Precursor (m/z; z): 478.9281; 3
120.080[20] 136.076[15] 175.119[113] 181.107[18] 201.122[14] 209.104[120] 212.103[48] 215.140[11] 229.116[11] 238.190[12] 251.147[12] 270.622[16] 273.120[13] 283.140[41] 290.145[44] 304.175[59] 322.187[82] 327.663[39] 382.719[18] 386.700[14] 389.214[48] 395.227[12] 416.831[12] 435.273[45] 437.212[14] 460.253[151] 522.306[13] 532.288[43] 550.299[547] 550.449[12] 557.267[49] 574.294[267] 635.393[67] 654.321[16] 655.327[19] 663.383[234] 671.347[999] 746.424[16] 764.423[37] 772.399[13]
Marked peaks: [(175.119, "y1"), (181.107, "a2"), (201.122, "int(LD-CO)"), (209.104, "b2"), (212.103, "int(PN)"), (215.140, "int(IT)"), (229.116, "int(LD)"), (273.120, "y2-NH3"), (283.140, "int(PNA)"), (290.145, "y2"), (304.175, "b3-H2O"), (322.187, "b3"), (327.663, "y6-NH3 2+"), (382.719, "b7 2+"), (386.700, "y7 2+"), (389.214, "y3"), (435.273, "b4"), (460.253, "y4"), (522.306, "a5"), (532.288, "b5-H2O"), (550.299, "b5"), (557.267, "y5-NH3"), (574.294, "y5"), (654.321, "y6-NH3"), (663.383, "b6"), (671.347, "y6"), (746.424, "b7-H2O"), (764.423, "b7"), (772.399, "y7")]
Best candidate: HALLDITPNAVDR (99%)
Molecular formula: C62H103N19O20 | Precursor mass error: -0.1 ppm | Bond coverage: 11 of 12 | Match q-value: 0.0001 | Order not shown by the fragments: H1-A2

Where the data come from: The study covers Spodoptera frugiperda and Trichoplusia ni. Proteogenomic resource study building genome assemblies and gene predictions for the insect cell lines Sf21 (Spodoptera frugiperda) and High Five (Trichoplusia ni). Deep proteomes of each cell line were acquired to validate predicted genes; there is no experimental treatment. Experimental condition: strain: High Five; material: cells; extract: tryptic peptides, high pH reversed-phase prefractionated; method: MaxQuant Andromeda peak list, HCD FTMS. Proteolytic enzyme: trypsin. Fragments with a clear isotope pattern were recalculated as singly charged ions.